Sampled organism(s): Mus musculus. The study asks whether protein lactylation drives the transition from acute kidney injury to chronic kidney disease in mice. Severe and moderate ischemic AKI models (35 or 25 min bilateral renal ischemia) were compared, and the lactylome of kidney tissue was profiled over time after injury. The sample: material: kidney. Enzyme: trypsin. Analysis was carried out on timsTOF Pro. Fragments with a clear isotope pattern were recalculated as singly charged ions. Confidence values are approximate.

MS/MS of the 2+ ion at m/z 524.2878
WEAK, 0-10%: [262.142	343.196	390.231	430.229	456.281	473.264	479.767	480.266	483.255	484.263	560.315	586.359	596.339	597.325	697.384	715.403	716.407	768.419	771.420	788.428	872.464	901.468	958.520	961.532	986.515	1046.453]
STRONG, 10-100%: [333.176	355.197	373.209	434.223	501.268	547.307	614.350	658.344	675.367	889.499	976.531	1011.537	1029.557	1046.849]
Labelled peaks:
262.142  y2 +DK
333.176  y3 +A
434.223  y4 +T
547.307  y5 +I
675.367  y6 +Q
889.499  y7 +K(hib)
976.531  y8 +S
373.209  b3 +ASK(hib)
501.268  b4 +Q
614.350  b5 +I
715.403  b6 +T
901.468  b8 +AD
658.344  y6-NH3
872.464  y7-NH3
958.520  y8-H2O
479.767  y8-H2O++
355.197  b3-H2O
483.255  b4-H2O
596.339  b5-H2O
597.325  b5-NH3
697.384  b6-H2O
768.419  b7-H2O
586.359  a5
343.196  int. K(hib)Q
430.229  int. SK(hib)Q
456.281  int. K(hib)QI
Putative peptide: ASK(hib)QITADK 90%
Chemical formula: C44H78N12O17
Mass error: +0.2 ppm
Cleavages seen: 8 of 8
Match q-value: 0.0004
Protein's organism: Mus musculus
Neutral mass: 1046.561 Da